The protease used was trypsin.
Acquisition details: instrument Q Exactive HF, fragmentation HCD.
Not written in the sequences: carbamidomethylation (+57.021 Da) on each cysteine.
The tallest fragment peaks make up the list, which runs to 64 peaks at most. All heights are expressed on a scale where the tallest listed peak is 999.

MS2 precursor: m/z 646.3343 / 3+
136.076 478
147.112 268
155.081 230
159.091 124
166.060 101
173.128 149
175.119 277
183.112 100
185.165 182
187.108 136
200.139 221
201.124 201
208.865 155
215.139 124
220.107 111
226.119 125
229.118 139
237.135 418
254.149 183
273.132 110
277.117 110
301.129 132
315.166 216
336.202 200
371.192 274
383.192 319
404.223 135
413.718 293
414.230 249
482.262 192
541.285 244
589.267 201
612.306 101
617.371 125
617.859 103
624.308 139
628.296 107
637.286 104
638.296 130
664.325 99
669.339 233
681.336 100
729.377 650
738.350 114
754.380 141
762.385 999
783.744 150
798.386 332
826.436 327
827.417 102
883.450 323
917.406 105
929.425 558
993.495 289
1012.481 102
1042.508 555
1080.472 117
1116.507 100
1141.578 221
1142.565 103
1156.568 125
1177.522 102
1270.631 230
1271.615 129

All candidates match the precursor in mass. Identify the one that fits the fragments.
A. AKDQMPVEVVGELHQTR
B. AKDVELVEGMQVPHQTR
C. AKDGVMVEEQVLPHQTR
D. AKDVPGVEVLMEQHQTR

Answer: D

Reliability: high, 99%
What each peak is: 175.119 y1+; 183.112 b2-NH3+; 200.139 b2+; 254.149 int. VPG; 315.166 b3+; 383.192 int. PGVE; 404.223 y3+; 414.230 b4+; 482.262 int. PGVEV; 541.285 y4+; 669.339 y5+; 762.385 y13++; 798.386 y6+; 929.425 y7+; 1042.508 y8+; 1141.578 y9+; 1270.631 y10+